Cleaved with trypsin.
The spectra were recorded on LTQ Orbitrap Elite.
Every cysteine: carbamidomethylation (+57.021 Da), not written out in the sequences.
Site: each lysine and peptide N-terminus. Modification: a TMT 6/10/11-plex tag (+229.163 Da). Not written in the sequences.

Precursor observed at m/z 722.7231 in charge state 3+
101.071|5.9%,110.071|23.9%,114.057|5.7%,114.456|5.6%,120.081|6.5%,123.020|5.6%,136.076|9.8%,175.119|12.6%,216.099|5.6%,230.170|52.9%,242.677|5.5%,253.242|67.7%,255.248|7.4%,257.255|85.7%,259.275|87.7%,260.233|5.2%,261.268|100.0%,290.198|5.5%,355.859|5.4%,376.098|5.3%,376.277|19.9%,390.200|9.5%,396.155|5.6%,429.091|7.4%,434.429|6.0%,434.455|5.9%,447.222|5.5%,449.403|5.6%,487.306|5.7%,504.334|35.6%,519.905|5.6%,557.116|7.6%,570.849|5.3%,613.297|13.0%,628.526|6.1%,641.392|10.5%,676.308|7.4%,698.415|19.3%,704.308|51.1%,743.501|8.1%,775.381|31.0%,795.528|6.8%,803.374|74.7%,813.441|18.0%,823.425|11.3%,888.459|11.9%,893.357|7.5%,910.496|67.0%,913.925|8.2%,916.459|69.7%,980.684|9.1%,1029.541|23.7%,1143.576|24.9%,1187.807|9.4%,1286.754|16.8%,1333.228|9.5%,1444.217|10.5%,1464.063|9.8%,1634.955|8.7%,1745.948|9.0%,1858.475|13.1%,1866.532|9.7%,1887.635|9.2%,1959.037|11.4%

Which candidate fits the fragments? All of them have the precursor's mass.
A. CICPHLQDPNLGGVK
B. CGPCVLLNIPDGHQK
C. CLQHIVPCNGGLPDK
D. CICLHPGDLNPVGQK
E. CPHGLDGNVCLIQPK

Pick B, CGPCVLLNIPDGHQK.

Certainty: almost certain
Fragment ions:
m/z 101.071: imm Q
m/z 110.071: imm H
m/z 230.170: whole tag
m/z 376.277: y1
m/z 390.200: b1
m/z 447.222: b2
m/z 487.306: y2-17
m/z 504.334: y2
m/z 641.392: y3
m/z 676.308: a4
m/z 698.415: y4
m/z 704.308: b4
m/z 775.381: a5
m/z 803.374: b5
m/z 813.441: y5
m/z 888.459: a6
m/z 910.496: y6
m/z 916.459: b6
m/z 1029.541: b7
m/z 1143.576: b8